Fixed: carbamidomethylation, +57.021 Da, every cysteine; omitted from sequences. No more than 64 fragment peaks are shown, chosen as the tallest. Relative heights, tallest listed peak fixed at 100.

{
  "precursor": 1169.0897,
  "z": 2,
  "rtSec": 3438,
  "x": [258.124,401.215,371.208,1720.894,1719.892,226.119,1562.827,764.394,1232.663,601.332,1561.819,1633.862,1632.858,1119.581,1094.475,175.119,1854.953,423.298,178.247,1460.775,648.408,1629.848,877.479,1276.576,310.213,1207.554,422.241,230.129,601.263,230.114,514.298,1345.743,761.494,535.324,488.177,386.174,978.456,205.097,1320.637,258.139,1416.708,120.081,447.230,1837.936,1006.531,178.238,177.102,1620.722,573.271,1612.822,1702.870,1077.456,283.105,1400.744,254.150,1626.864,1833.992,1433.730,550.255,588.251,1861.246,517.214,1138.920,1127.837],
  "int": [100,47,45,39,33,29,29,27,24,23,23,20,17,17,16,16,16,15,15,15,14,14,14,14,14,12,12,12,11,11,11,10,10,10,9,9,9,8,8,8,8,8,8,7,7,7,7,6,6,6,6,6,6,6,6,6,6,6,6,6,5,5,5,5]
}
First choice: GFEGNLSATDILNQIYSLPER
Conf.: confident
Mods: none
Monoisotopic mass: 2336.1648 Da
Precursor mass error: +0.0 ppm
Cleavages seen: 14 of 20
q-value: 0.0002
Species: Prevotella intermedia
Neutral mass: 2336.165 Da
Peptide ends: one end was not made by the enzyme
Residues the ladder does not order: G1-F2, E3-L6, N13-Q14, P19-E20
Fragment matches: 120.08: imm(F), 175.12: y1+, 177.10: a2+, 205.10: b2+, 401.22: y3+, 488.18: b5-NH3+, 514.30: y4+, 601.26: b6-NH3+, 601.33: y5+, 764.39: y6+, 877.48: y7+, 1119.58: y9+, 1232.66: y10+, 1345.74: y11+, 1460.78: y12+, 1561.82: y13+, 1562.83: y13+ iso1, 1632.86: y14+, 1633.86: y14+ iso1, 1702.87: y15-NH3+, 1719.89: y15+, 1720.89: y15+ iso1

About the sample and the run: Sample: Prevotella intermedia ATCC 25611 = DSM 20706. Sample details: strain: ATCC 25611. Protein cleavage by trypsin. Peptides were fragmented with HCD and the spectra were recorded on Orbitrap Fusion Lumos.